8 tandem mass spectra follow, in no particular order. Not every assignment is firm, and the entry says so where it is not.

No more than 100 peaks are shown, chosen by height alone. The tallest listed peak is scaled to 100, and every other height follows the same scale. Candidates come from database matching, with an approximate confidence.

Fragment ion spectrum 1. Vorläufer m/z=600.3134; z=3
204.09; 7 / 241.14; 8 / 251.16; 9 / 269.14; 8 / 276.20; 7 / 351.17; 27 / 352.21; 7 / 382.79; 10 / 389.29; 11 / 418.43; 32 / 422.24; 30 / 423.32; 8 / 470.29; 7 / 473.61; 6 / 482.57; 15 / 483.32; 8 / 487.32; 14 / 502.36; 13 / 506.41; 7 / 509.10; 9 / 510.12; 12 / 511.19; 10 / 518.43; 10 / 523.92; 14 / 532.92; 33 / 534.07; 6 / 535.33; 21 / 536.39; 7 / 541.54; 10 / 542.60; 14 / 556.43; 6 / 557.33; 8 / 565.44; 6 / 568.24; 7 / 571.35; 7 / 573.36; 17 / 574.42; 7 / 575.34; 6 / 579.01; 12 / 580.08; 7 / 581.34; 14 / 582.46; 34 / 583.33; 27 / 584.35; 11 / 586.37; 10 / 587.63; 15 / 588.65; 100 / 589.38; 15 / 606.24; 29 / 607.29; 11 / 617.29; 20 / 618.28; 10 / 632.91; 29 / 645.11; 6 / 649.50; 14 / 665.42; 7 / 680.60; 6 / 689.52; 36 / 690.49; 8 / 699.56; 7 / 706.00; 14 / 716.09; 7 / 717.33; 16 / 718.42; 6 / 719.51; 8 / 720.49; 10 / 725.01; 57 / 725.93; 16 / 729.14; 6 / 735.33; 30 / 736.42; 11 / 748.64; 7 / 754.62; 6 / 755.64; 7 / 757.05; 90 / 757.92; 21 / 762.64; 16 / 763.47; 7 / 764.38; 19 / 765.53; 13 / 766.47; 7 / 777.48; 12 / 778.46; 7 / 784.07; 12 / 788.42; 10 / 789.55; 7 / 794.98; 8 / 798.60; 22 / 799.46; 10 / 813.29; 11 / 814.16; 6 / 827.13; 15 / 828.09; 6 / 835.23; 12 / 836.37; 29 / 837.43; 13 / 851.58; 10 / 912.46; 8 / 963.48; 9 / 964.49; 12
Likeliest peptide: (ac)-LLSNFFAQTEALAFGK [80%]
Measured neutral mass: 1797.918 Da
Annotated peaks:
204.09,y2
351.17,y3
422.24,y4
535.33,y5
606.24,y6
735.33,y7
836.37,y8
964.49,y9
518.43,y10(2+)
665.42,y12(2+)
269.14,b2
470.29,b4
617.29,b5
764.38,b6
963.48,b8
532.92,b9(2+)
632.91,b11(2+)
689.52,b12(2+)
725.01,b13(2+)
798.60,b14(2+)
827.13,b15(2+)
717.33,y7-18
757.05,y14-18(2+)
251.16,b2-18
523.92,b9-18(2+)
241.14,a2
418.43,y8(2+) or b7(2+)
352.21,y3 M+1
423.32,y4 M+1
536.39,y5 M+1
607.29,y6 M+1
618.28,b5 M+1
736.42,y7 M+1
837.43,y8 M+1

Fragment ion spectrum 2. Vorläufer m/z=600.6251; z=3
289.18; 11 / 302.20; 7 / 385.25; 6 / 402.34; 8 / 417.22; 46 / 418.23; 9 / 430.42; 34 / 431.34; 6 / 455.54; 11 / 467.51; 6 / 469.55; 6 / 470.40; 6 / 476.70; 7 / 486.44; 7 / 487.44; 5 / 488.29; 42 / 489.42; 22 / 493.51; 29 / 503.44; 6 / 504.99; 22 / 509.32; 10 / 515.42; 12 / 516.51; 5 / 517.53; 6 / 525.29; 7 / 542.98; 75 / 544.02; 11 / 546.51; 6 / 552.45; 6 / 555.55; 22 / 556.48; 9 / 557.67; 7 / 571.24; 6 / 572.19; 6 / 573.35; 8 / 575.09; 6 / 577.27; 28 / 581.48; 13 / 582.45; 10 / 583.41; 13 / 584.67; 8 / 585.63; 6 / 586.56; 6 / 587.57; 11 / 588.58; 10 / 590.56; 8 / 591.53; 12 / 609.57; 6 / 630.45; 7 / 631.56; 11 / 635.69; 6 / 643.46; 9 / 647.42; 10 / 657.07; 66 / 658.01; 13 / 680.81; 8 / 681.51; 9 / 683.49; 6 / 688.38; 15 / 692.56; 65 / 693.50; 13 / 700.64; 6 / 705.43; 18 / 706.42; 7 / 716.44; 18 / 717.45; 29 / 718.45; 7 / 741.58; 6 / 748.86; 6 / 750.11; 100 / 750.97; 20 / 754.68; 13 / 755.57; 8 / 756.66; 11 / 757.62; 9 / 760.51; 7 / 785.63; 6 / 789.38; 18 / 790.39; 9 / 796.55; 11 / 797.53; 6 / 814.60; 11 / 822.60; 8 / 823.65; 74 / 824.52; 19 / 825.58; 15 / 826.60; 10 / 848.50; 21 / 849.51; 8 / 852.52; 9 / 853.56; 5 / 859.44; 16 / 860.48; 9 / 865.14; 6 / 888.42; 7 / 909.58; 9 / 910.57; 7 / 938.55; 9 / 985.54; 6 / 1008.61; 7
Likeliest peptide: (+26)-AGFDAIDVHMSDLLGGR [85%]
Measured neutral mass: 1798.853 Da
Annotated peaks:
289.18,y3
402.34,y4
515.42,y5
630.45,y6
717.45,y7
848.50,y8
985.54,y9
493.51,y9(2+)
542.98,y10(2+)
657.07,y12(2+)
692.56,y13(2+)
750.11,y14(2+)
823.65,y15(2+)
302.20,b3
417.22,b4
488.29,b5
716.44,b7
643.46,b12(2+)
756.66,b14(2+)
385.25,y4-17
688.38,a7
418.23,b4 M+1
516.51,y5 M+1
718.45,y7 M+1
849.51,y8 M+1

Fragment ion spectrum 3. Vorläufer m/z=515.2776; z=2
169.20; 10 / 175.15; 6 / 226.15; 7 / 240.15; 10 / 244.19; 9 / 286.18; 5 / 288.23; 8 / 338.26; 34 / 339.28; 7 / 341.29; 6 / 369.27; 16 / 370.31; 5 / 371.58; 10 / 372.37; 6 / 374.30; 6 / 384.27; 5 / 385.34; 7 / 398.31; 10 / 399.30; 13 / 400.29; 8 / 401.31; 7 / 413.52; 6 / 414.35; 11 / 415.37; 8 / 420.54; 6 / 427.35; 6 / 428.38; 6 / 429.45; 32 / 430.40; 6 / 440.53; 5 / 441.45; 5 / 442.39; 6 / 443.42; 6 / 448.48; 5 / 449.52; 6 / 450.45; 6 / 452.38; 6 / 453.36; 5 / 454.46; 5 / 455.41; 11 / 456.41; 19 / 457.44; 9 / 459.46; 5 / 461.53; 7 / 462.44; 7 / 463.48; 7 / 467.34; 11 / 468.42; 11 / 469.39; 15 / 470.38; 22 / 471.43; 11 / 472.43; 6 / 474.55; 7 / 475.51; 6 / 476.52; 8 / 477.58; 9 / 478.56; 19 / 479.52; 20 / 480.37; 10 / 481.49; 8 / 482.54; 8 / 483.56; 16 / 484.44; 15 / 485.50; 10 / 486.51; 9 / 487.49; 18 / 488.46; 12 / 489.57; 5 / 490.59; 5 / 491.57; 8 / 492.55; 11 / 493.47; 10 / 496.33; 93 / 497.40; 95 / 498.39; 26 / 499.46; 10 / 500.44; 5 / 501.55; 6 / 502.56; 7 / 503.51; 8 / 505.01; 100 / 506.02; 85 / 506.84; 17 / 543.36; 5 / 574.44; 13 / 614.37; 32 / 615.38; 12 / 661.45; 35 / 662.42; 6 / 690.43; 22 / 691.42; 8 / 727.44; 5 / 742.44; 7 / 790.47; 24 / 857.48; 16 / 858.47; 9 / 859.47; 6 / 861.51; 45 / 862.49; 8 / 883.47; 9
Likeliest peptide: (+26)-AAAESSIQVK [80%]
Measured neutral mass: 1028.541 Da
Annotated peaks:
374.30,y3
487.49,y4
574.44,y5
661.45,y6
790.47,y7
861.51,y8
169.20,b2
240.15,b3
369.27,b4
456.41,b5
543.36,b6
883.47,b9
469.39,y4-18
470.38,y4-17
341.29,a4
370.31,b4 M+1
662.42,y6 M+1
862.49,y8 M+1

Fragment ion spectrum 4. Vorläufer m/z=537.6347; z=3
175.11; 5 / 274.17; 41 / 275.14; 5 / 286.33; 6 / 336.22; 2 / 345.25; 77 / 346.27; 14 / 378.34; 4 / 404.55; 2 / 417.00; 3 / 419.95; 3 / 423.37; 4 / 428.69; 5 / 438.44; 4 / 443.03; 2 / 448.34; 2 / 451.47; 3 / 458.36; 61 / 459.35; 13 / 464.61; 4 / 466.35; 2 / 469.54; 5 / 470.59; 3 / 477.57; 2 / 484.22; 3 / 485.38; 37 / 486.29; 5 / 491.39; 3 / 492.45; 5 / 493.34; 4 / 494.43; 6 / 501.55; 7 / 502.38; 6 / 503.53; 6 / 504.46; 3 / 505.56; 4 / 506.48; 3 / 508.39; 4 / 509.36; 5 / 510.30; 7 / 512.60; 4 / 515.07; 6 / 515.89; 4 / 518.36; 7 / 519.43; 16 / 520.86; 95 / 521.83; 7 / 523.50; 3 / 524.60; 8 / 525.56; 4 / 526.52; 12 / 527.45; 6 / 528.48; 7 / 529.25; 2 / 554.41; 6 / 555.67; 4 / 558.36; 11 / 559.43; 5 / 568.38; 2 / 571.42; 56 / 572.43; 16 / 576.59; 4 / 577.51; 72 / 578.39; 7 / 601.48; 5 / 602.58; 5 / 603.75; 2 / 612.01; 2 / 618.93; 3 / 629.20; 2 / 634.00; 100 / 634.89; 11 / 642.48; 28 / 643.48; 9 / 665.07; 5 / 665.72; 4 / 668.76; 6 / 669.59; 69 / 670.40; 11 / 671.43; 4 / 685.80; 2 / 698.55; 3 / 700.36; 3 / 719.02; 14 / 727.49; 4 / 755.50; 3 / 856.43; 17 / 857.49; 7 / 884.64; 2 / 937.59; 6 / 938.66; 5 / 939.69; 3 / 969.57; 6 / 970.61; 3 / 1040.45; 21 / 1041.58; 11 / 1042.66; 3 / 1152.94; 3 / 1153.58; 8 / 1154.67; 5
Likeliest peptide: no confident match
Measured neutral mass: 1609.882 Da

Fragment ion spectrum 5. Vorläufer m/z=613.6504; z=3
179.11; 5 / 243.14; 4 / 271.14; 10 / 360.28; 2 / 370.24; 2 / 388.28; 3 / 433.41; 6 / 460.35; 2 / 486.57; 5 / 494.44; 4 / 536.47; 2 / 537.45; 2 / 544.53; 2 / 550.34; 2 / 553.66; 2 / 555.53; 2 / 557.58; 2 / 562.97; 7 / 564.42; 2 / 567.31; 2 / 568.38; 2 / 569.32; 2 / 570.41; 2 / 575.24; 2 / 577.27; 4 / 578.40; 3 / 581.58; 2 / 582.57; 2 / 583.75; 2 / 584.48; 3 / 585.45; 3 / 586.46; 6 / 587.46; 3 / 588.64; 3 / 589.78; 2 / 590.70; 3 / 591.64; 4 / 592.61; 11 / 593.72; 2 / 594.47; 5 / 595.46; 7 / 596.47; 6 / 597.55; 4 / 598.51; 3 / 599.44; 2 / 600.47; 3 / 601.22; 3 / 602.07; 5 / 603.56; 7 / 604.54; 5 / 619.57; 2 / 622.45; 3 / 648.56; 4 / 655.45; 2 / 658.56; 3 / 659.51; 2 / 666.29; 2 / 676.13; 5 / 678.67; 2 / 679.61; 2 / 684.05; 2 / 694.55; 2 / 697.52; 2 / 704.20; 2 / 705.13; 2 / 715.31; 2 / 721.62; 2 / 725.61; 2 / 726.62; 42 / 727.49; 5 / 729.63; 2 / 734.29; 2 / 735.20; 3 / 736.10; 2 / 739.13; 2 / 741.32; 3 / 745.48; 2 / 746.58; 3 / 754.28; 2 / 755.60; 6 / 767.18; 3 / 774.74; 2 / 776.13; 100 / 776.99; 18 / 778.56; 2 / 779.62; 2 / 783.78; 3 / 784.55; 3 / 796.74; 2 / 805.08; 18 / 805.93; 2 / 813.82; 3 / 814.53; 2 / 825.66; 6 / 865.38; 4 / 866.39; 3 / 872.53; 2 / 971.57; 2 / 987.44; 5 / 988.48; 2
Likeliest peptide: (ac)-M(ox)VVTLIHPIAMDDGLR [90%]
Measured neutral mass: 1837.929 Da
Annotated peaks:
987.44,y9
726.62,y13(2+)
602.07,b5
271.14,y2-17 or b2-18
776.13,b14(2+) or y14(2+)
988.48,y9 M+1

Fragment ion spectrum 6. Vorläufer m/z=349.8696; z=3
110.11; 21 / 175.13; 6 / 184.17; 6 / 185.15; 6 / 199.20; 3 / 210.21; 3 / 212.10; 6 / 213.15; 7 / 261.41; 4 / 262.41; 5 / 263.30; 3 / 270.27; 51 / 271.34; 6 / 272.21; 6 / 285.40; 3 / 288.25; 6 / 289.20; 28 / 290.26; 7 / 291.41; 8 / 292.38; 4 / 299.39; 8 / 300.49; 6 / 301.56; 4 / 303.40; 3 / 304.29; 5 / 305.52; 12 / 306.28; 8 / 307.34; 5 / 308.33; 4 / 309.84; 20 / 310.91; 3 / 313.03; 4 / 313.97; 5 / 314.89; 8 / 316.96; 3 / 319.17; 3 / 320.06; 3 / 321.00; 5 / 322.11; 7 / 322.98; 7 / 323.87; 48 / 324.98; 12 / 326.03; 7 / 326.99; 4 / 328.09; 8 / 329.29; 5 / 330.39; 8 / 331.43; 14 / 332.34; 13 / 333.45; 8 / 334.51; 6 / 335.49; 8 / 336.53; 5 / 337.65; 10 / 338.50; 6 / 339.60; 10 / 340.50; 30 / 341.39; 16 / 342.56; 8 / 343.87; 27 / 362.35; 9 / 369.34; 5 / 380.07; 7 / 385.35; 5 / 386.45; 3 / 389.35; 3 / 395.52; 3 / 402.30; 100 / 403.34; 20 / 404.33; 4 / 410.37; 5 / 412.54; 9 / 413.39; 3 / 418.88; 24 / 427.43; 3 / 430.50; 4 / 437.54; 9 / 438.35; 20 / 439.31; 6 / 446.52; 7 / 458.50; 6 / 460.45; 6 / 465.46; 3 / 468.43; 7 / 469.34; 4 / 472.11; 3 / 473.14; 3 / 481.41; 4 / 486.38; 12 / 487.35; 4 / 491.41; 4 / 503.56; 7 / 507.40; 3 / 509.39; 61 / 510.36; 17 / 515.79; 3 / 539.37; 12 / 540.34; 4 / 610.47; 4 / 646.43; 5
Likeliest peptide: QT(-h2o)LLAHLNR [85%]
Measured neutral mass: 1046.587 Da
Annotated peaks:
175.13,y1
289.20,y2
402.30,y3
539.37,y4
270.27,y4(2+)
610.47,y5
362.35,y6(2+)
418.88,y7(2+)
438.35,b4
509.39,b5
646.43,b6
323.87,b6(2+)
437.54,b8(2+)
314.89,b6-18(2+)
184.17,a2
110.11,imm. H
403.34,y3 M+1
439.31,b4 M+1
510.36,b5 M+1
540.34,y4 M+1

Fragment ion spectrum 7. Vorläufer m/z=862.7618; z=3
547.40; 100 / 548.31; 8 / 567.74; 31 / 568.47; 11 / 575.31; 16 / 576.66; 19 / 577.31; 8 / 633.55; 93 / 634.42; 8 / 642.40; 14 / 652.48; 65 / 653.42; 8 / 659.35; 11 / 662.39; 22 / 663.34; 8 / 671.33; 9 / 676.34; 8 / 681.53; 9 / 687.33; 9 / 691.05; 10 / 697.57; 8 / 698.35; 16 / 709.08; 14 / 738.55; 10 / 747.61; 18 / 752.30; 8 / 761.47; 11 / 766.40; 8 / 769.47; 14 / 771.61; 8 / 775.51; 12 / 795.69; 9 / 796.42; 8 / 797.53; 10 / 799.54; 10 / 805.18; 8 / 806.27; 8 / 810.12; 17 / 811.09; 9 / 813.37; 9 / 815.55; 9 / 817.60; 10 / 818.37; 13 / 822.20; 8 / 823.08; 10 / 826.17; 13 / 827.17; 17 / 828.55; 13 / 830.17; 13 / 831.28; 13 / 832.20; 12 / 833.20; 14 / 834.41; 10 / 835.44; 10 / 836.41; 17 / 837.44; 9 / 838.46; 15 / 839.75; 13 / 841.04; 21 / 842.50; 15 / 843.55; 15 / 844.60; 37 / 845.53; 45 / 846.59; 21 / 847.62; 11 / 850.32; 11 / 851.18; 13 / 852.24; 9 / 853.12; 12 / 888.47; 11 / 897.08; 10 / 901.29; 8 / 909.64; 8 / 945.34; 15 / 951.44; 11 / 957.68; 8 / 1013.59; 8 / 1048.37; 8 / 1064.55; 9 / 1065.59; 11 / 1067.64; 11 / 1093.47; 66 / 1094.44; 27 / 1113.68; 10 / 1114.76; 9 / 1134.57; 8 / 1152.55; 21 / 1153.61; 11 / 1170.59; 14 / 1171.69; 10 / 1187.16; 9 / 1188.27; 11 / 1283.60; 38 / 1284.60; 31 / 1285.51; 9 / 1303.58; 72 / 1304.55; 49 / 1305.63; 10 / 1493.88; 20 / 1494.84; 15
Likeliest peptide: IEQNNVAQATTIPIPGSN(deam)GEFAWK [80%]
Measured neutral mass: 2585.264 Da
Annotated peaks:
1093.47,y10
547.40,y10(2+)
1303.58,y12
652.48,y12(2+)
709.08,y13(2+)
810.12,y15(2+)
845.53,y16(2+)
909.64,y17(2+)
698.35,b6
1170.59,b11
1283.60,b12
642.40,b12(2+)
691.05,b13(2+)
747.61,b14(2+)
752.30,b7-17
951.44,b9-17
1152.55,b11-18
633.55,b12-18(2+)
1094.44,y10 M+1
1153.61,b11-18 M+1
1171.69,b11 M+1
1284.60,b12 M+1
1304.55,y12 M+1

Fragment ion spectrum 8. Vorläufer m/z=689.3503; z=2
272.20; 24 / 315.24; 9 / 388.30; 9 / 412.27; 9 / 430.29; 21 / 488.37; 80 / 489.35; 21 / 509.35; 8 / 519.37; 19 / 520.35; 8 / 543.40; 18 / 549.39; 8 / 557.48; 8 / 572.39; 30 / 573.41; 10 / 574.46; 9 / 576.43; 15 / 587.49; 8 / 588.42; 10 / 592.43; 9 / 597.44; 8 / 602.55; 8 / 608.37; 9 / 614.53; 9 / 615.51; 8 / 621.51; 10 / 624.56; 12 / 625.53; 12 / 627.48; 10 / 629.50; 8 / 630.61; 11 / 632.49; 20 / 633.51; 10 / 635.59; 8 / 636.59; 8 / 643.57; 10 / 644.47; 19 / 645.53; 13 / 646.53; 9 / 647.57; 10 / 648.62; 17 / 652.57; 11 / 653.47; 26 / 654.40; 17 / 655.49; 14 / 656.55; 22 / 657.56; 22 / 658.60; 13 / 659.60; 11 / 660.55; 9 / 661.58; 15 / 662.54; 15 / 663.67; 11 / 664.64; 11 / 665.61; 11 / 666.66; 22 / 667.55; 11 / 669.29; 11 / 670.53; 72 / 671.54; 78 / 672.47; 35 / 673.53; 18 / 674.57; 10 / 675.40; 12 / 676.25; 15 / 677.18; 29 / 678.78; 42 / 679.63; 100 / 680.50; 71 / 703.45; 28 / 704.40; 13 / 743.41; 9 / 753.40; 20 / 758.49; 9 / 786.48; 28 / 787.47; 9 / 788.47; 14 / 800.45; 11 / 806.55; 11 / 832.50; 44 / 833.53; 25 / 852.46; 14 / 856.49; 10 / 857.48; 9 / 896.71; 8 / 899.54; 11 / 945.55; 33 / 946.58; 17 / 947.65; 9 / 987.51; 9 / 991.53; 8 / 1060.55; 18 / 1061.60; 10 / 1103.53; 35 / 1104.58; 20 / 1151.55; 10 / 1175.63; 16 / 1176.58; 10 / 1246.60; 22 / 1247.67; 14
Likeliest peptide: KADDIEALMAAAR selected as M+3 [90%]
Measured neutral mass: 1376.686 Da (M+3 peak)
Annotated peaks:
388.30,y4
519.37,y5
632.49,y6
703.45,y7
832.50,y8
945.55,y9
1060.55,y10
1175.63,y11
1246.60,y12
315.24,b3
430.29,b4
543.40,b5
743.41,b7
856.49,b8
987.51,b9
412.27,b4-18
678.78,precursor-18(2+)
520.35,y5 M+1
633.51,y6 M+1
704.40,y7 M+1
833.53,y8 M+1
946.58,y9 M+1
1061.60,y10 M+1
1176.58,y11 M+1
1247.67,y12 M+1

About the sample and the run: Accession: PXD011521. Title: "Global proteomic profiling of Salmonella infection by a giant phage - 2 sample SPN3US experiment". Digestion was done with trypsin. For these measurements the instrument was LTQ Orbitrap Velos. MS2 resolution: low (0.5 m/z tolerance).